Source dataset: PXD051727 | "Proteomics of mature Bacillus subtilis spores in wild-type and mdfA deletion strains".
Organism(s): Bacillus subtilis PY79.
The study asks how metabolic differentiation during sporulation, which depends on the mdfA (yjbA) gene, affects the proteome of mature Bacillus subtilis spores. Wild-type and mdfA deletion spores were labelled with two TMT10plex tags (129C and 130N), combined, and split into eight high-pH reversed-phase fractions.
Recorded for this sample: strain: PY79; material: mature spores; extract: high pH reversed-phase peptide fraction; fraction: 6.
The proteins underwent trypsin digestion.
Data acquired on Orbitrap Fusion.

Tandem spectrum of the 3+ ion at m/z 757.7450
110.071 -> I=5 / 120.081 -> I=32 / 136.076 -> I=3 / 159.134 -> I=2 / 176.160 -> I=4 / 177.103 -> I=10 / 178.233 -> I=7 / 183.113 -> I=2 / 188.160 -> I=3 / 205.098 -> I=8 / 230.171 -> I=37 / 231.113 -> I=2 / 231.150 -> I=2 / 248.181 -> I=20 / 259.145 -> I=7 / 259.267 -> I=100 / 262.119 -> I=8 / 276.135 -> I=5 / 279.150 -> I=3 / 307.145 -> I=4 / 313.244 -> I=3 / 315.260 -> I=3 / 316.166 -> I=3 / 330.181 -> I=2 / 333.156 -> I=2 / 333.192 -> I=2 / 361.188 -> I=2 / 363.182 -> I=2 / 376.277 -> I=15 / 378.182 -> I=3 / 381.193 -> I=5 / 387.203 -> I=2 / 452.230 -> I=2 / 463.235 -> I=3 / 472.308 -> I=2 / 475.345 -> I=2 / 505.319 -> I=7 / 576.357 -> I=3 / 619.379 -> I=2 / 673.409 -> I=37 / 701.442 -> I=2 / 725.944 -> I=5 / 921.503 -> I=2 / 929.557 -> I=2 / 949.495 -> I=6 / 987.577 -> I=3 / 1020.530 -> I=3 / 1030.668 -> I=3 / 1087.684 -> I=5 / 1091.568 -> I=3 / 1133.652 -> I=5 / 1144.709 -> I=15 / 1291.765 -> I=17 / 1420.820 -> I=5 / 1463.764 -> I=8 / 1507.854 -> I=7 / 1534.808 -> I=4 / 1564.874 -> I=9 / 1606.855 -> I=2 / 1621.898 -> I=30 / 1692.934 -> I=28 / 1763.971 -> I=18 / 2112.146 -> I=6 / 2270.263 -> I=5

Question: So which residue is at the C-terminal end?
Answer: Lysine [K].

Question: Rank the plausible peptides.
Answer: VGFGFAAGGSEFGGK(tmt)PAEK(tmt) (firm)

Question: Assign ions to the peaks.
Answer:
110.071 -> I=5 [none] / 120.081 -> I=32 [F immonium] / 136.076 -> I=3 [none] / 159.134 -> I=2 [none] / 176.160 -> I=4 [none] / 177.103 -> I=10 [GF-CO internal] / 178.233 -> I=7 [none] / 183.113 -> I=2 [none] / 188.160 -> I=3 [none] / 205.098 -> I=8 [GF internal] / 230.171 -> I=37 [cleaved tag] / 231.113 -> I=2 [none] / 231.150 -> I=2 [none] / 248.181 -> I=20 [none] / 259.145 -> I=7 [none] / 259.267 -> I=100 [none] / 262.119 -> I=8 [GFG internal] / 276.135 -> I=5 [GFA internal] / 279.150 -> I=3 [none] / 307.145 -> I=4 [none] / 313.244 -> I=3 [none] / 315.260 -> I=3 [none] / 316.166 -> I=3 [none] / 330.181 -> I=2 [none] / 333.156 -> I=2 [none] / 333.192 -> I=2 [a4+] / 361.188 -> I=2 [b4+] / 363.182 -> I=2 [none] / 376.277 -> I=15 [y1+] / 378.182 -> I=3 [none] / 381.193 -> I=5 [none] / 387.203 -> I=2 [none] / 452.230 -> I=2 [none] / 463.235 -> I=3 [none] / 472.308 -> I=2 [GGK(tmt) internal] / 475.345 -> I=2 [none] / 505.319 -> I=7 [y2+] / 576.357 -> I=3 [y3+] / 619.379 -> I=2 [FGGK(tmt) internal] / 673.409 -> I=37 [y4+] / 701.442 -> I=2 [none] / 725.944 -> I=5 [none] / 921.503 -> I=2 [none] / 929.557 -> I=2 [none] / 949.495 -> I=6 [none] / 987.577 -> I=3 [none] / 1020.530 -> I=3 [none] / 1030.668 -> I=3 [y5+] / 1087.684 -> I=5 [y6+] / 1091.568 -> I=3 [none] / 1133.652 -> I=5 [none] / 1144.709 -> I=15 [y7+] / 1291.765 -> I=17 [none] / 1420.820 -> I=5 [y9+] / 1463.764 -> I=8 [none] / 1507.854 -> I=7 [y10+] / 1534.808 -> I=4 [none] / 1564.874 -> I=9 [y11+] / 1606.855 -> I=2 [none] / 1621.898 -> I=30 [y12+] / 1692.934 -> I=28 [y13+] / 1763.971 -> I=18 [y14+] / 2112.146 -> I=6 [none] / 2270.263 -> I=5 [none]

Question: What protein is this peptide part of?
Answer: Uncharacterized spore protein YtfJ (ytfJ, O34806), residues 45 to 63.

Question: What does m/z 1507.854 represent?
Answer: The peak at m/z 1507.854 comes from y10+, that is, the last 10 residues (SEFGGKPAEK), charge 1+.

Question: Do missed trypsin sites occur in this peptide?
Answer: No site was missed.